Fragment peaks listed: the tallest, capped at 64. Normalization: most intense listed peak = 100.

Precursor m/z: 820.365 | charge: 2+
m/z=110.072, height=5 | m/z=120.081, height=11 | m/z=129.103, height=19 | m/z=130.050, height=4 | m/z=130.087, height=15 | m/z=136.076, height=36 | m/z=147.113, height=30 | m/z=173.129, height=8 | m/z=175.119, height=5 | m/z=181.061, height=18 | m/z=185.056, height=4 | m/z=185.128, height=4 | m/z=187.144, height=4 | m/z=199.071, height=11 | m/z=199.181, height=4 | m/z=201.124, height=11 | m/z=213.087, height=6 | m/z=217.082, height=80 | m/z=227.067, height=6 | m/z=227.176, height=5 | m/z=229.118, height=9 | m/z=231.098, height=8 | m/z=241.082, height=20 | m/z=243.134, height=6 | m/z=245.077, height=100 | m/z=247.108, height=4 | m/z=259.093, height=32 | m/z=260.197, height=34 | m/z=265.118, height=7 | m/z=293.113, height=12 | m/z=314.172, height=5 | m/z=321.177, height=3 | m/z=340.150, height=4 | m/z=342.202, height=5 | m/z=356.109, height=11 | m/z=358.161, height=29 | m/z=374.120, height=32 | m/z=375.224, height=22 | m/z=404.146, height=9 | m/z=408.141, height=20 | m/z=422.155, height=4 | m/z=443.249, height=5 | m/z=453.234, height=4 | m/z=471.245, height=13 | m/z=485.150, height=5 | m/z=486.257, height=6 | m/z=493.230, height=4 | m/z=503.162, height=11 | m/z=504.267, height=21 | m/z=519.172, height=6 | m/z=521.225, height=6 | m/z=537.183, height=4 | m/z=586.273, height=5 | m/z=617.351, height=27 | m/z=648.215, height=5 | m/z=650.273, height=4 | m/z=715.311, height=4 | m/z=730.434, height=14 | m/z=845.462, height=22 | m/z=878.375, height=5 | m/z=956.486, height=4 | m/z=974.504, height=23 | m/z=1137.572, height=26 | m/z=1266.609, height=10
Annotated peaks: 147.11: y1+ +K | 260.20: y2+ +I | 375.22: y3+ +D | 504.27: y4+ +E | 617.35: y5+ +L | 730.43: y6+ +I | 845.46: y7+ +D | 974.50: y8+ +E | 1137.57: y9+ +Y | 1266.61: y10+ +E | 245.08: b2+ +DE | 374.12: b3+ +E | 503.16: b4+ +E | 129.10: y1-H2O+ | 130.09: y1-NH3+ | 486.26: y4-H2O+ | 956.49: y8-H2O+ | 227.07: b2-H2O+ | 356.11: b3-H2O+ | 485.15: b4-H2O+ | 648.22: b5-H2O+ | 217.08: a2+ | 199.18: internal IL-CO | 201.12: internal DI-CO | 227.18: internal IL | 229.12: internal DI | 231.10: internal EE-CO | 241.08: internal EE-H2O | 243.13: internal LE | 259.09: internal EE | 265.12: internal EY-CO | 293.11: internal EY | 340.15: internal EDI-H2O | 342.20: internal DIL | 358.16: internal EDI | 404.15: internal EEY-H2O | 408.14: internal YED | 422.16: internal EEY | 471.25: internal EDIL | 521.23: internal YEDI | 537.18: internal EYED | 136.08: immonium Y
Hits:
* DEEEYEDILEDIK, probability 0.99
Mods: none
Molecular formula: C70H106N14O31
Theoretical neutral mass: 1638.7148 Da
Intensity explained: 86%
Bonds covered: 11 of 12
Residues whose order the peaks leave open: D1-E2

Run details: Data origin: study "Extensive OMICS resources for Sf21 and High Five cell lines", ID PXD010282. Species listed for the study: Spodoptera frugiperda and Trichoplusia ni. The sample: strain: Sf21; material: cells; extract: tryptic peptides, high pH reversed-phase prefractionated; method: MaxQuant Andromeda peak list, HCD FTMS. The digesting enzyme was trypsin. The software merged each recognised isotope cluster into one peak at charge 1.